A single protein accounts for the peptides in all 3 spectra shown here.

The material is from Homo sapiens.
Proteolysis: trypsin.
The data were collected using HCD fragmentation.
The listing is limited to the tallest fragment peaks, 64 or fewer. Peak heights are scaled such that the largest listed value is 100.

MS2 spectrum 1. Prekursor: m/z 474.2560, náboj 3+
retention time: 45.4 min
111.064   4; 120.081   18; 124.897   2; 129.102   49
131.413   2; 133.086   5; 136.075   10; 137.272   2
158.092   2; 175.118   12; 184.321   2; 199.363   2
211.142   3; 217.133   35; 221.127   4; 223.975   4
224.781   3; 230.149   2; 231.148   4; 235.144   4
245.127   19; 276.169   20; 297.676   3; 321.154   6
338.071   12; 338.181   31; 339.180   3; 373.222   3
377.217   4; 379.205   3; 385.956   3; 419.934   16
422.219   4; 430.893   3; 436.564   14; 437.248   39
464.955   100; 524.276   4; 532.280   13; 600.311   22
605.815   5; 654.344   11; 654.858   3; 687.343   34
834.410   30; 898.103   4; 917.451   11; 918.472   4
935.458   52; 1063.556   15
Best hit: IPFKTFSYVYR (99%)
Ions assigned: immonium F = 120.081 | immonium Y = 136.075 | y1-NH3 = 158.092 | y1 = 175.118 | b2 = 211.142 | internal PF-CO = 217.133 | internal KT = 230.149 | b4-NH3++ = 235.144 | internal PF = 245.127 | internal FK = 276.169 | y2-NH3 = 321.154 | y2 = 338.181 | internal PFK = 373.222 | internal FKT = 377.217 | y10+++ = 436.564 | y3 = 437.248 | y8++ = 532.280 | y4 = 600.311 | y9++ = 605.815 | y10++ = 654.344 | y5 = 687.343 | y6 = 834.410 | y7-H2O = 917.451 | y7 = 935.458 | y8 = 1063.556

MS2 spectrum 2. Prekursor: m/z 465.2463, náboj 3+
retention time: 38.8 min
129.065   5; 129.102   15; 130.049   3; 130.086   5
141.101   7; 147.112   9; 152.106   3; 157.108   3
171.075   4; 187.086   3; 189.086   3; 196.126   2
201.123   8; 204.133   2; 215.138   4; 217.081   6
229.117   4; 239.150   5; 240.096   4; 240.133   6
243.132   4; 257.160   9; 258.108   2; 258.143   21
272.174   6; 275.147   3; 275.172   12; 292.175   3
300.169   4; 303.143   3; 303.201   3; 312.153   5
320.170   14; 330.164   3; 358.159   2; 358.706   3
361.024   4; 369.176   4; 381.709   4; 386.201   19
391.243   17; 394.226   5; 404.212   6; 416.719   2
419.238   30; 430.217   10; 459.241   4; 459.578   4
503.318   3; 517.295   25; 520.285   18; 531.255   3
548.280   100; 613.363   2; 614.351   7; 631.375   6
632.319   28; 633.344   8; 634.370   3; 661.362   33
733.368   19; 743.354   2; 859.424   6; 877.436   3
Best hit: RYVELTDLEQK (99%)
Ions assigned: y1-H2O = 129.102 | y1-NH3 = 130.086 | y1 = 147.112 | internal TD-CO = 189.086 | internal VE-CO = 201.123 | internal LT = 215.138 | internal TD = 217.081 | internal VE = 229.117 | internal EQ-H2O = 240.096 | internal EL = 243.132 | y2-H2O = 257.160 | internal EQ = 258.108 | y2-NH3 = 258.143 | y2 = 275.172 | a2 = 292.175 | b2-NH3 = 303.143 | internal LTD-H2O = 312.153 | b2 = 320.170 | internal LTD = 330.164 | internal DLE = 358.159 | b6++ = 381.709 | y3-H2O = 386.201 | a3 = 391.243 | y3 = 404.212 | b3 = 419.238 | b7-H2O++ = 430.217 | prec-H2O+++ = 459.241 | prec-H2O+++ M+1 = 459.578 | y4 = 517.295 | a4 = 520.285 | b4-NH3 = 531.255 | b4 = 548.280 | y5 = 632.319 | b5 = 661.362 | y6 = 733.368 | b7-H2O = 859.424 | b7 = 877.436

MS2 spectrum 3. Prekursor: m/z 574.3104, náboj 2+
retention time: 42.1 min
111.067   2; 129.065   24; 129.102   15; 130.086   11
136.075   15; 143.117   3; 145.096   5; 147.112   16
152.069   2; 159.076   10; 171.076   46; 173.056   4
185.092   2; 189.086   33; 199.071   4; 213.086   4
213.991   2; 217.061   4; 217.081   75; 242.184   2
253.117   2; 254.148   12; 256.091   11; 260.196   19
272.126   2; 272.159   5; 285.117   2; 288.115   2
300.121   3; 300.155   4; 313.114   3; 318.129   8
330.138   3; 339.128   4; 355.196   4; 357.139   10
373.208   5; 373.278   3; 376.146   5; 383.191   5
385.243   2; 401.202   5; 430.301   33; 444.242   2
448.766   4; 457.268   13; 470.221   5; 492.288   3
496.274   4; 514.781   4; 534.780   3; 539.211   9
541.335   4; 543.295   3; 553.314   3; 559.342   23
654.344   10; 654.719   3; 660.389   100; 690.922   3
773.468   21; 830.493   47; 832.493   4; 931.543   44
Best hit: TDTGLTQ[+0.9840]GLLK (99%)
Ions assigned: y1-H2O = 129.102 | y1-NH3 = 130.086 | y1 = 147.112 | internal TG = 159.076 | a2 = 189.086 | b2-H2O = 199.071 | b2 = 217.081 | y2-H2O = 242.184 | internal TGL-H2O = 254.148 | y2 = 260.196 | internal TGL = 272.159 | internal TQ[+0.9840]G = 288.115 | b3-H2O = 300.121 | internal Q[+0.9840]GL = 300.155 | b3 = 318.129 | b4-H2O = 357.139 | internal TGLT = 373.208 | y3 = 373.278 | internal GLTQ[+0.9840] = 401.202 | y4 = 430.301 | y9-H2O++ = 457.268 | b5-H2O = 470.221 | y10-H2O++ = 514.781 | y5 = 559.342 | y6 = 660.389 | y7 = 773.468 | y8 = 830.493 | y9 = 931.543

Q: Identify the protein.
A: Ropporin-1-like protein (ROPN1L, Q96C74).

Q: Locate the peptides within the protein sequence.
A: TDTGLTQGLLK (70-80), RYVELTDLEQK (90-100), IPFKTFSYVYR (163-173).

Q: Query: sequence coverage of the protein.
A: Sequence coverage is 14% (33 of 230 residues).